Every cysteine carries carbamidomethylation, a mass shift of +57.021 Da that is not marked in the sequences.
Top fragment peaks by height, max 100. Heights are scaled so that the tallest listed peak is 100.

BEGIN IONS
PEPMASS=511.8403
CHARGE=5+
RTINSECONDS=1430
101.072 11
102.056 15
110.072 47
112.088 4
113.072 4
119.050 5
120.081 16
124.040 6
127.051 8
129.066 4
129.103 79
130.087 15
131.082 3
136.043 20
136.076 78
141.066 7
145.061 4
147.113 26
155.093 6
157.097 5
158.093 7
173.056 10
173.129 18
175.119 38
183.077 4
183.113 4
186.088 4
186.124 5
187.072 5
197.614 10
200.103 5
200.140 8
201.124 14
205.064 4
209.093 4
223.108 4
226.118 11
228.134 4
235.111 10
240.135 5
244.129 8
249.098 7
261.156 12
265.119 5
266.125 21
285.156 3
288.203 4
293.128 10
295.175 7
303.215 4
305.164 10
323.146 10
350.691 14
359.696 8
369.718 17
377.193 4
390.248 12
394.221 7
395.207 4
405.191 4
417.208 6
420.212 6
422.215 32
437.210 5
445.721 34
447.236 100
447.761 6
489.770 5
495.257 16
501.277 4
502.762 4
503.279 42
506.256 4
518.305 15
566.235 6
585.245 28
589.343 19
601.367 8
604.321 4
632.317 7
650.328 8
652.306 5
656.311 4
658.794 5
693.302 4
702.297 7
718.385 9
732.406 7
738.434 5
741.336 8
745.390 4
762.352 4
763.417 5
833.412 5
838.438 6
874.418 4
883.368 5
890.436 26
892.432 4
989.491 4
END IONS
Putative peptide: HQGVM(+31.99)VGM(+15.99)GQKDSYVGDEAQSKR, probability 0.90
Modifications: dioxidation on M5 and oxidation on M8
Mass error: +4.3 ppm
Intensity explained: 54%
Residues whose order the peaks leave open: H1-Q2, V6-G7, M8-D12, S13-Y14
Ions assigned:
101.072,imm(Q)
102.056,imm(E)
110.072,imm(H)
112.088,imm(R-NH3)
129.103,int(GV-CO)
136.076,imm(Y)
145.061,int(GD-CO)
157.097,int(GV)
158.093,y1-NH3
173.056,int(GD)
175.119,y1
186.088,int(QG)
200.103,int(AQ)
205.064,int(GM(+15.99))
240.135,y6^3
244.129,int(KD)
249.098,b2-NH3
266.125,b2
285.156,int(QGV)
293.128,b5^2
295.175,y5^2
303.215,y2
323.146,b3
350.691,y6-H2O^2
359.696,y6^2
390.248,y3
394.221,a4
405.191,b4-NH3
417.208,y7^2
422.215,b4
437.210,y8-NH3^2
445.721,y8^2
495.257,y9^2
501.277,y4-NH3
518.305,y4
585.245,b5
589.343,y5
658.794,b12^2
693.302,b13-H2O^2
718.385,y6
741.336,b7
833.412,y7
890.436,y8

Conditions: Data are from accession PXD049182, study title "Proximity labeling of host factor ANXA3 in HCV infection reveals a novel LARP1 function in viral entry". Sample details: organism: Homo sapiens; hepatitis C virus; strain: Huh7.5; material: cell lysate streptavidin pull-down; extract: biotinylated proteins, streptavidin enrichment, in-gel trypsin digest. Peptides were produced with trypsin as the protease. Acquisition: HCD on Q Exactive.